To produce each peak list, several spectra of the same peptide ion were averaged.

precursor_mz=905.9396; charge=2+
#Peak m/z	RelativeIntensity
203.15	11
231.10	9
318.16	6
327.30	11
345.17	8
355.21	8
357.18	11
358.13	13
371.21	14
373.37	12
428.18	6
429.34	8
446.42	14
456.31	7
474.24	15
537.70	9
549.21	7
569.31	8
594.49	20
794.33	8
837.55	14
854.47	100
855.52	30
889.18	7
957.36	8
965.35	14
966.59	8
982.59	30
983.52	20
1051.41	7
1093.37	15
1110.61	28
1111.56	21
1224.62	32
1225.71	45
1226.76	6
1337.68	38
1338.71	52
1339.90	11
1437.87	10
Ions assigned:
m/z 594.49: y5
m/z 854.47: y7
m/z 982.59: y8
m/z 1110.61: y9
m/z 1224.62: y10
m/z 1337.68: y11
m/z 231.10: b2
m/z 318.16: b3
m/z 474.24: b5
m/z 957.36: b9
m/z 357.18: b4-H2O
m/z 358.13: b4-NH3
m/z 456.31: b5-H2O
m/z 569.31: b6-H2O
m/z 203.15: a2
m/z 446.42: a5
m/z 855.52: y7 isotope
m/z 983.52: y8 isotope
m/z 1111.56: y9 isotope
Candidate: TESGVLNQQPYGFNTR
Match probability: 99%
Modifications: none | Chemical formula: C78H119N23O27 | Calculated mass: 1809.8646 Da | Explained intensity: 60% | Bonds covered: 8 of 15

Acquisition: The sample derives from Escherichia coli. Fragmented using HCD. MS2 resolution: low (0.5 m/z tolerance).